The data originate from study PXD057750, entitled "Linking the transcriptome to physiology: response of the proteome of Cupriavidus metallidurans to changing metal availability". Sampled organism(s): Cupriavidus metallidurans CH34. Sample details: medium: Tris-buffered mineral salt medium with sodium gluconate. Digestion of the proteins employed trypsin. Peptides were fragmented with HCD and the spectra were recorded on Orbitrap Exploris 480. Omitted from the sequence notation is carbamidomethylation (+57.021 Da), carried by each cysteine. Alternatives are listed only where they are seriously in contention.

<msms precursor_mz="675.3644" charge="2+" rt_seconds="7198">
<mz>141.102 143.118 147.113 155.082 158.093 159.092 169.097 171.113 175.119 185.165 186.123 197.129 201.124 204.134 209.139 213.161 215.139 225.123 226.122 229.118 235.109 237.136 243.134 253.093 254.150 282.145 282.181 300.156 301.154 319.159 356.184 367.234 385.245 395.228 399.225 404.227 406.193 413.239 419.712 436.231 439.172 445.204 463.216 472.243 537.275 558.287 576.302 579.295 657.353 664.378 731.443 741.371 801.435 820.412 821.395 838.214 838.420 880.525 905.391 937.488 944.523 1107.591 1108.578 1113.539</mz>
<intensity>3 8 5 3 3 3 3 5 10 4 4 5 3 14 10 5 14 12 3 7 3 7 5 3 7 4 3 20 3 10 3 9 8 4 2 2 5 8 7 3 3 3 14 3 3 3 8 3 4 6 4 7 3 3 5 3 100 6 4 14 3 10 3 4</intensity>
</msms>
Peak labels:
- y1, 175.119
- y4, 436.231
- y5, 537.275
- y7, 741.371
- y8, 838.420
- y8²⁺, 419.712
- y9, 937.488
- y11, 1107.591
- b2, 243.134
- b3, 300.156
- b4, 413.239
- y1-NH3, 158.093
- y8-H2O, 820.412
- y8-NH3, 821.395
- b2-H2O, 225.123
- b3-H2O, 282.145
- b4-H2O, 395.228
- a2, 215.139
- a4, 385.245
- internal LG-CO, 143.118
- internal PG, 155.082
- internal LG, 171.113
- internal LV-CO, 185.165
- internal VP, 197.129
- internal LV, 213.161
- internal VPG, 254.150
- internal GLVP, 367.234
Candidate: ELGLVPGFTGFGR, almost certain, 99%
Modifications: none
Calculated monoisotopic mass: 1348.7139 Da
Precursor error: +0.2 ppm
Explained intensity: 62%
Cleavages seen: 8 of 12
Protein match: Protocatechuate (Dihydroxy benzoate) 3,4-dioxygenase, alpha subunit (pcaG, Q1LG44)
Location: 76-88
Order not fixed by the main ion series: E1-L2, G7-F8, G10-G12